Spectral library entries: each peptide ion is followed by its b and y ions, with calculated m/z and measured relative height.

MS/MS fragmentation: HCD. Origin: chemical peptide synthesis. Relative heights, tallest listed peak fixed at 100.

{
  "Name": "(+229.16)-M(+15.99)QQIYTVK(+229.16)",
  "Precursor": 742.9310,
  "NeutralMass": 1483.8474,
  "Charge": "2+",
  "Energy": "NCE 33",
  "mz": [376.276, 377.206, 475.344, 505.264, 576.392, 633.323, 739.455, 746.407, 852.539, 909.470, 980.598, 1010.518, 1108.656],
  "rel": [100, 28, 38, 13, 51, 21, 90, 21, 31, 8, 16, 7, 20],
  "label": ["y1", "b1", "y2", "b2", "y3", "b3", "y4", "b4", "y5", "b5", "y6", "b6", "y7"]
}

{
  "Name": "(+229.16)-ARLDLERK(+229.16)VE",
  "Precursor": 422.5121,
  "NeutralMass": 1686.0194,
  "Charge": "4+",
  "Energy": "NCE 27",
  "mz": [148.060, 229.158, 247.129, 285.700, 301.207, 343.213, 361.887, 380.748, 399.755, 445.269, 462.947, 464.277, 501.811, 542.327, 559.324, 604.387, 615.866],
  "rel": [11, 21, 6, 2, 5, 95, 11, 16, 11, 16, 3, 16, 100, 3, 27, 6, 14],
  "label": ["y1", "b2++", "y2", "b3++", "b1", "b4++", "b7+++", "y4++", "b5++", "y5++", "y9+++", "b6++", "y6++", "b7++", "y7++", "y3", "y8++"]
}

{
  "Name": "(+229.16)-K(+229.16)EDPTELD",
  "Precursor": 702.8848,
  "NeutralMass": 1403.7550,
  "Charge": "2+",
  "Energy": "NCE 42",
  "mz": [134.045, 247.129, 464.779, 515.303, 579.824, 587.428, 716.471, 831.498],
  "rel": [33, 50, 67, 100, 83, 33, 17, 83],
  "label": ["y1", "y2", "b4++", "b5++", "b6++", "b1", "b2", "b3"]
}

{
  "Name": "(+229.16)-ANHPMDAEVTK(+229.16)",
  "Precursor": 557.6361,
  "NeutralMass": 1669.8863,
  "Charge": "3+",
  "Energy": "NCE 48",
  "mz": [276.658, 301.207, 325.185, 376.276, 390.705, 415.250, 448.218, 477.323, 483.737, 552.309, 576.392, 705.434, 776.472, 891.498, 895.429, 1022.539],
  "rel": [18, 36, 5, 27, 3, 100, 18, 35, 2, 62, 13, 4, 4, 3, 1, 1],
  "label": ["b3++", "b1", "b4++", "y1", "b5++", "b2", "b6++", "y2", "b7++", "b3", "y3", "y4", "y5", "y6", "b6", "y7"]
}

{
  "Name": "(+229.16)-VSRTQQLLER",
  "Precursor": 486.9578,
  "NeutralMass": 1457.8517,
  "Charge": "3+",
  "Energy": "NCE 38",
  "mz": [175.119, 286.690, 304.162, 329.239, 337.213, 401.243, 416.271, 417.246, 465.272, 521.814, 530.330, 565.817, 578.356, 642.877, 658.388, 673.419, 786.447, 887.495, 1042.621, 1130.628],
  "rel": [100, 12, 16, 17, 5, 11, 9, 32, 57, 66, 42, 19, 52, 69, 24, 4, 12, 10, 3, 2],
  "label": ["y1", "b3++", "y2", "b1", "b4++", "b5++", "b2", "y3", "b6++", "b7++", "y4", "y9++", "b8++", "b9++", "y5", "b4", "y6", "y7", "b7", "y9"]
}

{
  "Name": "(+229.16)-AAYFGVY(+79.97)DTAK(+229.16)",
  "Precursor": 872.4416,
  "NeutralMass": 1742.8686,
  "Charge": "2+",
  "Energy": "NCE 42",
  "mz": [301.207, 372.244, 376.276, 447.313, 535.308, 548.361, 663.387, 682.376, 739.398, 838.466, 906.417, 1005.486, 1062.507, 1081.496, 1196.523, 1209.575, 1297.570],
  "rel": [82, 100, 53, 24, 60, 40, 11, 22, 31, 11, 6, 2, 6, 2, 5, 3, 1],
  "label": ["b1", "b2", "y1", "y2", "b3", "y3", "y4", "b4", "b5", "b6", "y5", "y6", "y7", "b7", "b8", "y8", "b9"]
}

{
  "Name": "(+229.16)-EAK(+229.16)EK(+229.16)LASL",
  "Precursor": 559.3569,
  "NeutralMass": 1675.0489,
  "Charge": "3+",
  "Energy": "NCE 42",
  "mz": [132.102, 219.134, 359.213, 380.760, 394.258, 403.255, 430.250, 445.281, 458.779, 623.910, 637.408, 659.429, 787.508, 889.556],
  "rel": [15, 28, 100, 4, 13, 8, 37, 11, 56, 14, 52, 57, 6, 26],
  "label": ["y1", "y2", "b1", "y5++", "b3++", "y4", "b2", "y6++", "b4++", "y7++", "b5++", "y8++", "b3", "y6"]
}

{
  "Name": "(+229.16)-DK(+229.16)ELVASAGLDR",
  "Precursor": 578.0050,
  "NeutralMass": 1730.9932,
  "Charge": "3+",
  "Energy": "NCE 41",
  "mz": [175.119, 290.146, 345.197, 351.731, 403.230, 416.252, 460.251, 472.794, 522.329, 531.289, 557.847, 601.363, 618.321, 636.882, 665.393, 689.358, 694.409, 721.935, 779.448, 788.426, 831.498, 901.510, 944.582, 1030.553, 1043.650, 1114.687, 1329.778],
  "rel": [100, 5, 25, 9, 1, 84, 9, 71, 52, 11, 42, 42, 20, 15, 46, 40, 30, 3, 23, 82, 5, 16, 7, 8, 4, 1, 1],
  "label": ["y1", "y2", "b1", "b2++", "y3", "b3++", "y4", "b4++", "b5++", "y5", "b6++", "b7++", "y6", "b8++", "b9++", "y7", "y11++", "b10++", "b11++", "y8", "b3", "y9", "b4", "y10", "b5", "b6", "b9"]
}

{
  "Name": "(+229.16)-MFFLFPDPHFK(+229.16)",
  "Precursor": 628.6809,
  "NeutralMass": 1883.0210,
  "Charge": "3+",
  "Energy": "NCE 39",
  "mz": [330.705, 361.211, 376.276, 379.232, 485.271, 508.279, 523.344, 655.348, 660.403, 757.456, 768.432, 872.483, 915.500, 969.536, 1127.580],
  "rel": [76, 14, 35, 49, 3, 23, 100, 42, 13, 21, 40, 2, 16, 2, 11],
  "label": ["y3++", "b1", "y1", "y4++", "y6++", "b2", "y2", "b3", "y3", "y4", "b4", "y5", "b5", "y6", "b7"]
}